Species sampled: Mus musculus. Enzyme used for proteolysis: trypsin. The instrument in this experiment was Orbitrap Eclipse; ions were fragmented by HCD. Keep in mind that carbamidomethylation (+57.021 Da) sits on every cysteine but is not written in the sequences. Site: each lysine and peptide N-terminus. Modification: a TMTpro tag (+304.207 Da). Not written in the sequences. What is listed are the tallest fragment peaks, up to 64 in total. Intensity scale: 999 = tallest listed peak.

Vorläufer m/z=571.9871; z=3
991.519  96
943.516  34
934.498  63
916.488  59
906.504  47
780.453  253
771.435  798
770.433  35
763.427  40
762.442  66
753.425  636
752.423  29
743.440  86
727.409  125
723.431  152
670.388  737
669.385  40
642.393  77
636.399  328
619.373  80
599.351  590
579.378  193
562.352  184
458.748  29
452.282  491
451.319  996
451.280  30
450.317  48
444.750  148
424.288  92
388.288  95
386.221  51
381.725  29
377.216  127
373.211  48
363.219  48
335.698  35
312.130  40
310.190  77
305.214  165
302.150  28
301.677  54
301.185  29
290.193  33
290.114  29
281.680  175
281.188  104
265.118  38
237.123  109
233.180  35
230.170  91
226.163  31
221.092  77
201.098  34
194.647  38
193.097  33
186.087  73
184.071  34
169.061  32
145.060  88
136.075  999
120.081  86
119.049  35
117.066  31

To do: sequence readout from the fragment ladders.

Taking the precursor at m/z 571.9871 with its charge of 3+, we get a neutral mass of 1712.939 Da.

y series, read from the C-terminus, beginning at water plus a proton (19.018):
y1 451.319: +432.301 = K(+304.21)
y2 579.378: +128.059 = Q
y3 636.399: +57.021 = G
y4 723.431: +87.032 = S
y5 780.453: +57.022 = G
y6 943.516: +163.063 = Y
From the last y ion to the whole peptide (MH+): 770.43 = a gap (residues unknown)

b ions, from the N-terminus, starting at a proton (1.007):
b1 452.282: +451.275 = F with the terminal +304.21
b2 599.351: +147.069 = F
b3 670.388: +71.037 = A
b4 771.435: +101.047 = T
b5 934.498: +163.063 = Y
b6 991.519: +57.021 = G

Matched peptide: FFATYGSGQK. Calculated mass: 1712.938 Da.

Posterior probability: 0.99
Fragment ions: 117.066 int(GS-CO), 120.081 imm. F, 136.075 imm. Y, 145.060 int(GS), 186.087 int(GQ), 193.097 int(YG-CO), 221.092 int(YG), 226.163 y1++, 237.123 int(TY-CO), 265.118 int(TY), 281.680 y2-NH3++, 290.193 y2++, 305.214 cleaved tag, 310.190 y3-NH3++, 381.725 y5-H2O++, 424.288 a1+, 451.319 y1+, 452.282 b1+, 562.352 y2-NH3+, 579.378 y2+, 599.351 b2+, 619.373 y3-NH3+, 636.399 y3+, 642.393 a3+, 670.388 b3+, 723.431 y4+, 743.440 a4+, 753.425 b4-H2O+, 762.442 y5-H2O+, 763.427 y5-NH3+, 771.435 b4+, 780.453 y5+, 906.504 a5+, 916.488 b5-H2O+, 934.498 b5+, 943.516 y6+, 991.519 b6+